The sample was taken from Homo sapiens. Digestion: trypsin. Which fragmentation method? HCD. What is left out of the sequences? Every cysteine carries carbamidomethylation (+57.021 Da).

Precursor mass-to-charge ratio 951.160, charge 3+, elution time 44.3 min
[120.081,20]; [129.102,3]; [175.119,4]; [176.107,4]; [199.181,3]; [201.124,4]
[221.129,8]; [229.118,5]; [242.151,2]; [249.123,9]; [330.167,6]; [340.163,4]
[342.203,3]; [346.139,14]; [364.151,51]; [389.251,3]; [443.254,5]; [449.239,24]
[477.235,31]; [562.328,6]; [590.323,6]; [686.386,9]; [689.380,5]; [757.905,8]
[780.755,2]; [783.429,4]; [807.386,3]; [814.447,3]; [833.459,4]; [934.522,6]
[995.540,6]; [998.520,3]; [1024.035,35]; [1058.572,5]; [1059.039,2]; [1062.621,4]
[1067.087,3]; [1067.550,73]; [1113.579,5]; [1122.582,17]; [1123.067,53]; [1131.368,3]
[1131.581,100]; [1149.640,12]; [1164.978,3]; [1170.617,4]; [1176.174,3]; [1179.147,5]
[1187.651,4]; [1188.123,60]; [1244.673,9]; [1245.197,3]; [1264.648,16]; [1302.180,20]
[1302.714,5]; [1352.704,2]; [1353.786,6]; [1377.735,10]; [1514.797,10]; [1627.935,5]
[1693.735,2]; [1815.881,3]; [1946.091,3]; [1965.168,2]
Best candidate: FTDLIQSGSFQLHLDSKTFPAETIR [very high]
PTMs: none; Explained intensity: 86%; Backbone bonds with an ion: 16 of 24; Protein match: Thyroglobulin (TG, P01266); Taxon: Homo sapiens; Neutral mass: 2850.458 Da
Annotation: F immonium (120.08), y1 (175.12), internal DL-28 (201.12), a2 (221.13), internal DL (229.12), internal IQ (242.15), b2 (249.12), internal TDL (330.17), internal DLI (342.20), b3-18 (346.14), b3 (364.15), y3 (389.25), internal TDLI (443.25), a4 (449.24), b4 (477.24), a5 (562.33), b5 (590.32), y6 (686.39), y12^2 (689.38), y13^2 (757.91), y14^2 (814.45), y7 (833.46), y18^2 (1024.04), y19-17^2 (1059.04), y19^2 (1067.55), y20-18^2 (1122.58), b20-18^2 (1123.07), y20^2 (1131.58), y10 (1149.64), y21^2 (1188.12), y22^2 (1244.67), y11 (1264.65), y23^2 (1302.18), y24^2 (1352.70), y12 (1377.74), y13 (1514.80)